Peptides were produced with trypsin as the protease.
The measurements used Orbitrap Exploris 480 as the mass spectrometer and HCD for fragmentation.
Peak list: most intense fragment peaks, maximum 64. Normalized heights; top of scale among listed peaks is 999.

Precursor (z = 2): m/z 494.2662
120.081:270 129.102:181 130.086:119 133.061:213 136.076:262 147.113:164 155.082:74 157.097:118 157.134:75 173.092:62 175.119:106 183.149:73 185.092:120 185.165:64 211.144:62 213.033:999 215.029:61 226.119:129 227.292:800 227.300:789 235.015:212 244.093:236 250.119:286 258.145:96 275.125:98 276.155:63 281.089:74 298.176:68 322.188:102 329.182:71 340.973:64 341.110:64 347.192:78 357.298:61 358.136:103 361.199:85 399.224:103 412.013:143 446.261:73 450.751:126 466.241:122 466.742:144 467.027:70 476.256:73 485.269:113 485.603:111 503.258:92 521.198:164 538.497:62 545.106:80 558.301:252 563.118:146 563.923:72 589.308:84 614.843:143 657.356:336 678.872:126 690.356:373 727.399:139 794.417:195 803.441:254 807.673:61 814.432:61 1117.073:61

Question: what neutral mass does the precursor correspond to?
Neutral mass = 2 × (m/z − 1.00728) = 986.518 Da.

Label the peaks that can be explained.
- y1 +R, 175.119
- y2 +W, 361.199
- y4 +VE, 589.308
- y5 +T, 690.356
- y6 +L, 803.441
- y7^2 +P, 450.751
- b2 +SP, 185.092
- b3 +L, 298.176
- b4 +T, 399.224
- a2, 157.097

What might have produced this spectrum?
1. SPLTVEWR, probability 98%

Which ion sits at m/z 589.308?
m/z 589.308 is identified as y4, representing the last 4 residues (VEWR), charge 1+.

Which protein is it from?
HLA class II histocompatibility antigen, DRB1 beta chain (HLA-DRB1, P01911), residues 211 to 218; number of other genes with the same peptide: 2.

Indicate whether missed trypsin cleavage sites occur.
None present.

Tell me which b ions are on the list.
b2, b3 and b4.